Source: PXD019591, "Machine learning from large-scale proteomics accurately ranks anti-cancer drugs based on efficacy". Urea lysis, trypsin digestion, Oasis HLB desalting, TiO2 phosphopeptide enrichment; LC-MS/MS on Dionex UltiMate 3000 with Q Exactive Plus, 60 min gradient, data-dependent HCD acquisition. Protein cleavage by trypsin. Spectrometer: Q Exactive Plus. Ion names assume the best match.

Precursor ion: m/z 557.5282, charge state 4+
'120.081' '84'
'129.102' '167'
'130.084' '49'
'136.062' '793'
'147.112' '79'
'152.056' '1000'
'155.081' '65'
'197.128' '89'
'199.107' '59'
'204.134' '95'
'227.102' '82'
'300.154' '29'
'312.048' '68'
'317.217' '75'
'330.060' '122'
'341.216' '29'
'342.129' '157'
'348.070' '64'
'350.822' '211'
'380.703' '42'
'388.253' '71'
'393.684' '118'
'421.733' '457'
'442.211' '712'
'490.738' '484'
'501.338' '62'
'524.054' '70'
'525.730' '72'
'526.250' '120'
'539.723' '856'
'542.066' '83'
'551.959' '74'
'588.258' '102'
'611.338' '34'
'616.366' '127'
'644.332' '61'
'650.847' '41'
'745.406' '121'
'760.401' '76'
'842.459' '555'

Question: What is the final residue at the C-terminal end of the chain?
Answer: Lysine [K].

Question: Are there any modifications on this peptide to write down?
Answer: Yes, it bears phosphorylation on T5 and phosphorylation on S7.

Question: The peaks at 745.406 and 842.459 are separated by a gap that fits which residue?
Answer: Peak-to-peak difference 97.053; matches proline (P), residue mass 97.053.

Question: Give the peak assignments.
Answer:
129.102	y1-H2O
130.084	y1-NH3
147.112	y1
155.081	internal GP
199.107	internal PE-CO
204.134	y2
227.102	internal PE
300.154	internal DIA
317.217	y3
342.129	internal PED
388.253	y4
393.684	b7-H3PO4^2+
421.733	y8^2+
442.211	b8-H3PO4^2+
490.738	b9-H3PO4^2+
501.338	y5
526.250	internal PEDIA
539.723	b9^2+
588.258	b10^2+
616.366	y6
644.332	b12-H3PO4^2+
745.406	y7
842.459	y8

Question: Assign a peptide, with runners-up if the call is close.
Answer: KGPRT(ph)PS(ph)PPPPIPEDIALGK [very strong]

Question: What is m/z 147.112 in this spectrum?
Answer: m/z 147.112 is identified as y1, representing the last residue (K), charge 1+.

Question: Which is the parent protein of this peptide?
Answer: Zinc finger CCCH domain-containing protein 13 (ZC3H13, Q5T200), residues 259 to 278.

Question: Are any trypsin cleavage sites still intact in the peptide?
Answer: 2 left uncut: after K1 and R4.